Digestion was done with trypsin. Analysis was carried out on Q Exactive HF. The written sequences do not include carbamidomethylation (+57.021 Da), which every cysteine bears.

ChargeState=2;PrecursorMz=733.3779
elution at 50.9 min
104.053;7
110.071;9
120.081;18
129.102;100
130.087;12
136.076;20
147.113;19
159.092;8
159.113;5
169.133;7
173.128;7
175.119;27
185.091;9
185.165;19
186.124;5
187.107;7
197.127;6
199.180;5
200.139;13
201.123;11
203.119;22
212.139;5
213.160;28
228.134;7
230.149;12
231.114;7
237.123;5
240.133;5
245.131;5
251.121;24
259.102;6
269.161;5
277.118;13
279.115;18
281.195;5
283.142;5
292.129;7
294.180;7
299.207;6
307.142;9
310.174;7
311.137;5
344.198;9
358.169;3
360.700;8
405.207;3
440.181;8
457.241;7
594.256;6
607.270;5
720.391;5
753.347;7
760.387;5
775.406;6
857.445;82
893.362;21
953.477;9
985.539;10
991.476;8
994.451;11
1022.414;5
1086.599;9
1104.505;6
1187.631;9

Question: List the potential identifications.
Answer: {"FMTTKPSNVGLDR": "99%"}

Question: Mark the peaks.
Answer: 175.119: y1, 760.387: y7, 857.445: y8, 985.539: y9, 1086.599: y10, 1187.631: y11, 279.115: b2, 251.121: a2, 358.169: int(SNVG), 104.053: M immonium, 120.081: F immonium